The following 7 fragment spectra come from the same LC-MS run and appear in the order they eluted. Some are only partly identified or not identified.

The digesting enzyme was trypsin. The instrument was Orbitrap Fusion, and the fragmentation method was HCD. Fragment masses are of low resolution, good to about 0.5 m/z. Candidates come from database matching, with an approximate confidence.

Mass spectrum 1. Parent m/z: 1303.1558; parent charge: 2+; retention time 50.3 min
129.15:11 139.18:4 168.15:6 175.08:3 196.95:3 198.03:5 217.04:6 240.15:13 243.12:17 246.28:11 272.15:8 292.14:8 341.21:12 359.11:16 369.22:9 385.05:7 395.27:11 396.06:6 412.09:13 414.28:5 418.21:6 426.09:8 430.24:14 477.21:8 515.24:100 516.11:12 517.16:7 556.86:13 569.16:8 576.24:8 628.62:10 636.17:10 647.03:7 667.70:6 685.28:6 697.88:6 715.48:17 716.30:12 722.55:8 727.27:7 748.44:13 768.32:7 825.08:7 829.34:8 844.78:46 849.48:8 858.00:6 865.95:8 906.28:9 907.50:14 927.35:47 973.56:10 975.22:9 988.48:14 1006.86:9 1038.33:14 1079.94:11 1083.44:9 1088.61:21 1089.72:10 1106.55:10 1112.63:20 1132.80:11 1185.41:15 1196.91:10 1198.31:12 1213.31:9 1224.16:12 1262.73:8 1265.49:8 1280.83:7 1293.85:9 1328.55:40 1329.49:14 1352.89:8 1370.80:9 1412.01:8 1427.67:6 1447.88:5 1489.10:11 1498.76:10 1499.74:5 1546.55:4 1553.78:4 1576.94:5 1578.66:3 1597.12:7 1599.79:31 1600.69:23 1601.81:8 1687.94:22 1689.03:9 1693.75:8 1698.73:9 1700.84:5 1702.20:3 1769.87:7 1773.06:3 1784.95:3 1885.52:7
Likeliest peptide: SASLAYQ[Deamidated]NAVTAVSEGKPDSIPAAEK (75%); SASLAYQN[Deamidated]AVTAVSEGKPDSIPAAEK (20%)
Same sequence; the site is what is uncertain.
Observed mass: 2604.297 Da
Peak labels for the leading candidate: y4 at 418.21, y5 at 515.24, y7 at 715.48, y9 at 927.35, y11 at 1112.63, y13 at 1328.55, y14 at 1427.67, y15 at 1498.76, y16 at 1599.79, y17 at 1698.73, y18 at 1769.87, y21^2 at 1088.61, y24^2 at 1224.16, b3 at 246.28, b4 at 359.11, b5 at 430.24, b7 at 722.55, b9 at 907.50, y1-H2O at 129.15, b4-H2O at 341.21, b5-H2O at 412.09, b6-NH3 at 576.24, b10-H2O at 988.48, y5+i at 516.11, y13+i at 1329.49, y15+i at 1499.74, y16+i at 1600.69

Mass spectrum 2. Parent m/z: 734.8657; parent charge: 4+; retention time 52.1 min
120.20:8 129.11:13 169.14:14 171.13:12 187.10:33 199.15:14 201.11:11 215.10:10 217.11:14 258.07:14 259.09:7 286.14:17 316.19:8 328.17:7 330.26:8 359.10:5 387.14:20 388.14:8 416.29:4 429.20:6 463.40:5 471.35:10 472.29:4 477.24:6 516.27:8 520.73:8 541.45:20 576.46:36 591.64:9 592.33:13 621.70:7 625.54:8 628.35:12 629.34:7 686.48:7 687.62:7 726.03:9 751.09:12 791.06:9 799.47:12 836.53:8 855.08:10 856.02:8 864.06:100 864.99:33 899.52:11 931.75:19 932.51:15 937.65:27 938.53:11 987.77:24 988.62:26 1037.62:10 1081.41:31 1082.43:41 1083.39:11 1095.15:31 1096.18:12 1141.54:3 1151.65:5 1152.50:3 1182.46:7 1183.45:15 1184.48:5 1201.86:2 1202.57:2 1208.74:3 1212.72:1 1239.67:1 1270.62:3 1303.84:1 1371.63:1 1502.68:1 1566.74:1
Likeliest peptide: AGEEFTIDVTFPEEYHAENLKGK[Acetyl]AAK (45%); AGEEFTIDVTFPEEYHAENLKGKAAK[Acetyl] (35%); AGEEFTIDVTFPEEYHAENLK[Acetyl]GKAAK (5%)
Same sequence; the site is what is uncertain.
Observed mass: 2935.434 Da
Peak labels for the leading candidate: y11 at 1208.74, y12 at 1371.63, y13^2 at 751.09, y15^2 at 864.06, y15^3 at 576.46, y16^2 at 937.65, y16^3 at 625.54, y17^2 at 987.77, y18^2 at 1037.62, y19^2 at 1095.15, y20^2 at 1151.65, b3 at 258.07, b4 at 387.14, y2-NH3 at 201.11, y15-H2O^2 at 855.08, b19-H2O^2 at 1081.41, a4 at 359.10, a11 at 1182.46, b2 or y1-H2O at 129.11, Imm-F at 120.20

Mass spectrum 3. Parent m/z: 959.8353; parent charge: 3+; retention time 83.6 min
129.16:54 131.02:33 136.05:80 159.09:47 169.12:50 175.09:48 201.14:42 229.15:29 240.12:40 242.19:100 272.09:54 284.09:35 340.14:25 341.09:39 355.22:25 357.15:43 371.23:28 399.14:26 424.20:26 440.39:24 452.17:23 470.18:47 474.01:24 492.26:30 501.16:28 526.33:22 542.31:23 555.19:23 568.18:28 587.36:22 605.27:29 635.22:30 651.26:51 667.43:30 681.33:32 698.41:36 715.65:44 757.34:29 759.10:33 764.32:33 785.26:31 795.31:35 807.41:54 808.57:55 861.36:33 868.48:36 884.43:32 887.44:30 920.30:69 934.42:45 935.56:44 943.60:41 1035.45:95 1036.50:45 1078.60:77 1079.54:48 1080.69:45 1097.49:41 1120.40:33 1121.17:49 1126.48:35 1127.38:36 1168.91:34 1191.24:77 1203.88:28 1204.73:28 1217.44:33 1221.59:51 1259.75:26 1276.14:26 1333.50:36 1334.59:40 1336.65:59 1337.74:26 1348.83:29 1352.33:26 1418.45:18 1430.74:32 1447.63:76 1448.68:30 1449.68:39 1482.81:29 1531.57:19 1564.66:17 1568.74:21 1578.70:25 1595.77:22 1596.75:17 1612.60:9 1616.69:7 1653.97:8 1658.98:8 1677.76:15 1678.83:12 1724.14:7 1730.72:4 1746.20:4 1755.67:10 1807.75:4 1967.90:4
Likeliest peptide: no reliable match
Observed mass: 2876.484 Da

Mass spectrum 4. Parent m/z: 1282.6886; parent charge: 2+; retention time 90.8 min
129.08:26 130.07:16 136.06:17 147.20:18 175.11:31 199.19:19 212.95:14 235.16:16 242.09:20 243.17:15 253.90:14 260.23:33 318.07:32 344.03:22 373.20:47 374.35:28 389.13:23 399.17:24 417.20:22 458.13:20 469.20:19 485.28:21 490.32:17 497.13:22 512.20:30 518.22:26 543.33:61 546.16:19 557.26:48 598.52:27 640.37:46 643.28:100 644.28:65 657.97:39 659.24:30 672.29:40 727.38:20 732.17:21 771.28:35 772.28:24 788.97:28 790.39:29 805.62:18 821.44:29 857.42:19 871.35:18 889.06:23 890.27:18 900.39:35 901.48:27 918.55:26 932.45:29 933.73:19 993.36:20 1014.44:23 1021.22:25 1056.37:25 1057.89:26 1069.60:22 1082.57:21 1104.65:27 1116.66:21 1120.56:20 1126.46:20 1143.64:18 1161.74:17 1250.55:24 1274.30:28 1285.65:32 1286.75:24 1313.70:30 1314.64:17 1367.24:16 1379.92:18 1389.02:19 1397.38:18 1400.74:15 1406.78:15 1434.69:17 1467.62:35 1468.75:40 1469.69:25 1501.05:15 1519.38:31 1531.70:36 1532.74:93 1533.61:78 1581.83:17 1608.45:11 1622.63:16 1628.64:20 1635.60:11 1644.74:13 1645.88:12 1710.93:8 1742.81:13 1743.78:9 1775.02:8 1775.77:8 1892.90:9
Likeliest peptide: RAITDDIASLSAVSQVDYDGIILK with an M+1 precursor (99%)
Modified residues: none
Formula: C112H187N29O39
Calculated mass: 2562.3541 Da
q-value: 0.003
Observed mass: 2563.363 Da (M+1 peak)
Order not fixed by the main ion series: R1-D5, I7-S11, A12-V13, Q15-D17, Y18-D19, G20-I21
Peak labels: y1 at 147.20, y2 at 260.23, y3 at 373.20, y5 at 543.33, y7 at 821.44, y11 at 1250.55, b5 at 557.26, b6 at 672.29, b11 at 1143.64, b13 at 1313.70, b14 at 1400.74, b17 at 1742.81, y2-H2O at 242.09, y6-H2O at 640.37, b11-NH3 at 1126.46, a1 or y1-H2O at 129.08, Imm-Y at 136.06, b13+i at 1314.64, b17+i at 1743.78

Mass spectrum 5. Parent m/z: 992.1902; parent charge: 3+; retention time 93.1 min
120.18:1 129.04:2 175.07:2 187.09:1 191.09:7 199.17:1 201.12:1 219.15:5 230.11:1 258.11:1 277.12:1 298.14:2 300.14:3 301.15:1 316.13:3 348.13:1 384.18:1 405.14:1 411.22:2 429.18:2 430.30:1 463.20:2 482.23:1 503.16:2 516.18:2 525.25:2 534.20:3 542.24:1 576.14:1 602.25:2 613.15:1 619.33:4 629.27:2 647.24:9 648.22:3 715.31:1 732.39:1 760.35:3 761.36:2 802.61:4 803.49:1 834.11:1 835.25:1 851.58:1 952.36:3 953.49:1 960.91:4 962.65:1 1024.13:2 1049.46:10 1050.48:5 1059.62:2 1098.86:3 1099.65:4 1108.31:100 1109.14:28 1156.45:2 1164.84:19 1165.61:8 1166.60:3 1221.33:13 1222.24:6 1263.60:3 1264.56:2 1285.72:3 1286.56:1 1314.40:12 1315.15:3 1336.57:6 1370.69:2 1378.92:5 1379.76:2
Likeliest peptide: AFEGELIPASQIDRLATLPTYEEAIAR (99%)
Modified residues: none
Formula: C133H212N34O43
Calculated mass: 2973.5448 Da
Precursor mass error: +1.4 ppm
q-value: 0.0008
Observed mass: 2973.549 Da
Order not fixed by the main ion series: A1-F2, S10-D13, R14-A16, T17-L18, T20-A26
Peak labels: y1 at 175.07, y8 at 952.36, y9 at 1049.46, y9^2 at 525.25, y11 at 1263.60, y14^2 at 802.61, y18^2 at 1024.13, y19^2 at 1059.62, y20^2 at 1108.31, y21^2 at 1164.84, y22^2 at 1221.33, y23^2 at 1285.72, y24^2 at 1314.40, y25^2 at 1378.92, b2 at 219.15, b5 at 534.20, b6 at 647.24, b7 at 760.35, a2 at 191.09, a6 at 619.33, b6+i at 648.22, b7+i at 761.36, y8+i at 953.49, y11+i at 1264.56

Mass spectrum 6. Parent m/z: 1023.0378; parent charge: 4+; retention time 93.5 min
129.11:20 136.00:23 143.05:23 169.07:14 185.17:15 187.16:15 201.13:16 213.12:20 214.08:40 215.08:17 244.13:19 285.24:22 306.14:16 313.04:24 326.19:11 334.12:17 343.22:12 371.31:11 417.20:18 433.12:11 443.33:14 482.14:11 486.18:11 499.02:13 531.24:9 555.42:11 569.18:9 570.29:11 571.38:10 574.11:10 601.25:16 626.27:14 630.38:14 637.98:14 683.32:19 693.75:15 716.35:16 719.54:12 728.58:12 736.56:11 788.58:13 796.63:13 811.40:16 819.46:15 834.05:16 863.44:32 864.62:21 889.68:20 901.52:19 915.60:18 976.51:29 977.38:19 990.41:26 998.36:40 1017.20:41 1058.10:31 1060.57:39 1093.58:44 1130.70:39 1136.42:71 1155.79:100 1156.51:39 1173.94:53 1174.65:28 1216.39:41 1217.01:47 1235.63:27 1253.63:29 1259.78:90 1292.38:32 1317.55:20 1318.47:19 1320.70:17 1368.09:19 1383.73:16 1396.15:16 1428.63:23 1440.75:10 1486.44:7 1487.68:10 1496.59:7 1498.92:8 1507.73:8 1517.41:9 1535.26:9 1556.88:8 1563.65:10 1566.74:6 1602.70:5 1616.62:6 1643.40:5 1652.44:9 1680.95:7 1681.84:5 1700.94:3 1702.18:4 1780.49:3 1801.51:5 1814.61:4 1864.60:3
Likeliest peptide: AAAVEQLQVWGQRNNIPVIAQHTGADSASVIFDAIQAAK with an M+1 precursor (30%); AAAVEQLQVWGQRN[Deamidated]NIPVIAQHTGADSASVIFDAIQAAK (15%); AAAVEQLQVWGQRNN[Deamidated]IPVIAQHTGADSASVIFDAIQAAK (15%); AAAVEQLQVWGQRNNIPVIAQ[Deamidated]HTGADSASVIFDAIQAAK (10%); something unlisted (30%)
Observed mass: 4088.122 Da (M+1 peak)
Peak labels for the leading candidate: y4 at 417.20, y6 at 601.25, y7 at 716.35, y8 at 863.44, y9 at 976.51, y13 at 1320.70, y16 at 1563.65, y18^2 at 901.52, y23^2 at 1155.79, y29^2 at 1496.59, y29^3 at 998.36, y30^3 at 1060.57, y31^3 at 1093.58, y33^3 at 1173.94, y34^3 at 1216.39, y35^3 at 1259.78, b2 at 143.05, b3 at 214.08, b4 at 313.04, b6 at 570.29, b7 at 683.32, b8 at 811.40, b13^2 at 719.54, b27^2 at 1428.63, b29^2 at 1507.73, b30^2 at 1556.88, y1-H2O at 129.11, y2-NH3 at 201.13, y8+i at 864.62, y9+i at 977.38

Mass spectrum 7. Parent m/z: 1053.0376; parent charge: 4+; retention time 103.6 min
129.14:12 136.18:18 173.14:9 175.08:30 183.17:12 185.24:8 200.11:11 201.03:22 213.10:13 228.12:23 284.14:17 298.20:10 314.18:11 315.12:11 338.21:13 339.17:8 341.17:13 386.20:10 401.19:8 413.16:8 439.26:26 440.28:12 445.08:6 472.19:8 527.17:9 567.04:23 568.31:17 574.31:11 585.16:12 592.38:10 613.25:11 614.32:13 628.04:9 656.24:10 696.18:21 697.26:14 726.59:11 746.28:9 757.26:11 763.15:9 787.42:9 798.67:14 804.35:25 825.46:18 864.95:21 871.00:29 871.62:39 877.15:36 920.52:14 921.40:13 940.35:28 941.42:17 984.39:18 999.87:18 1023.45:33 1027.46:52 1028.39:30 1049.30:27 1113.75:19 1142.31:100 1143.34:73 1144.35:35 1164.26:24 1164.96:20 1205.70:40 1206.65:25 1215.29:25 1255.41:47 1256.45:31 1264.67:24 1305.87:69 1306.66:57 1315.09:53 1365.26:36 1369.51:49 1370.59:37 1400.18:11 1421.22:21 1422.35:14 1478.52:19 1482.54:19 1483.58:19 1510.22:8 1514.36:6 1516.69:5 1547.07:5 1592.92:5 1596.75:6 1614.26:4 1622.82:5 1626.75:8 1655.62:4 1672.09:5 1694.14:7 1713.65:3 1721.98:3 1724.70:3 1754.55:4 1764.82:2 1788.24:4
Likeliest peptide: LSNAQVIDVTKMPNN[Deamidated]GRVIFGATVTVLNLDSDEEQTYR (70%); LSNAQVIDVTKMPN[Deamidated]NGRVIFGATVTVLNLDSDEEQTYR (15%); LSNAQ[Deamidated]VIDVTKMPNNGRVIFGATVTVLNLDSDEEQTYR (5%)
Same sequence; the site is what is uncertain.
Observed mass: 4208.121 Da
Peak labels for the leading candidate: y1 at 175.08, y2 at 338.21, y3 at 439.26, y4 at 567.04, y4^2 at 284.14, y5 at 696.18, y6 at 825.46, y6^2 at 413.16, y7 at 940.35, y8 at 1027.46, y9 at 1142.31, y10 at 1255.41, y11 at 1369.51, y12 at 1482.54, b2 at 201.03, b3 at 315.12, b4 at 386.20, b6 at 613.25, b15 at 1626.75, b17^2 at 920.52, b22^2 at 1164.26, b24^2 at 1264.67, b25^2 at 1315.09, b25^3 at 877.15, b27^2 at 1421.22, y15-NH3 at 1764.82, b2-H2O at 183.17, b23-H2O^2 at 1205.70, b25-H2O^2 at 1305.87, a2 at 173.14, b29^3 or b10-H2O at 1023.45, Imm-Y at 136.18, y7+i at 941.42, y8+i at 1028.39, y9+i at 1143.34, y10+i at 1256.45, y11+i at 1370.59